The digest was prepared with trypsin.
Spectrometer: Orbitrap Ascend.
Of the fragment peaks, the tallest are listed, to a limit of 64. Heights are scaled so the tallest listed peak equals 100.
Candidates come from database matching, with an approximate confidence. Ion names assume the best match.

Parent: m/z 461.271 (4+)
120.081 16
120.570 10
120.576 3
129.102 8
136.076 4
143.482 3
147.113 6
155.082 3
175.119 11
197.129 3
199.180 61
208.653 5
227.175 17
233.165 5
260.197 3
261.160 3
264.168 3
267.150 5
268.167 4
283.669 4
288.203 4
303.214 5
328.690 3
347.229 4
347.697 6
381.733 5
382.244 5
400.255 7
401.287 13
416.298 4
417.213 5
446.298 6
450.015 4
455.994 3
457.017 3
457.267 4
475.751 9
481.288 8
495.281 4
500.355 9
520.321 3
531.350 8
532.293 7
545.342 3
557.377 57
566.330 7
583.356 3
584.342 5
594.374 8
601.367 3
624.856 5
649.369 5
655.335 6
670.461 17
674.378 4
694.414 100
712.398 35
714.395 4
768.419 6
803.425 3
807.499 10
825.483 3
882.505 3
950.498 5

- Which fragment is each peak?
  175.119 (y1) | 303.214 (y2) | 416.298 (y3) | 208.653 (y3^2) | 545.342 (y4) | 674.378 (y5) | 803.425 (y6) | 950.498 (y7) | 475.751 (y7^2) | 532.293 (y8^2) | 624.856 (y9^2) | 481.288 (b4) | 594.374 (b5) | 520.321 (b8^2) | 649.369 (b10^2) | 264.168 (y4-H2O^2) | 328.690 (y5-H2O^2) | 381.733 (b6-NH3^2) | 457.017 (prec-NH3^4) | 120.081 (imm. F) | 457.267 (prec-NH3^4 13C)

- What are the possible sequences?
    NRPILK(cam)IFEEEIKR (prob. 90%)

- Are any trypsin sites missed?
  1, C-terminal to K13.

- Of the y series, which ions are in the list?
  y1, y2, y3, y4, y5, y6, y7, y8 and y9.

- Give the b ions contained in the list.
  b4, b5, b8 and b10.

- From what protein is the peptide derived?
  Chromosome condensation protein dpy-27 (dpy-27, P48996), residues 1342 to 1355.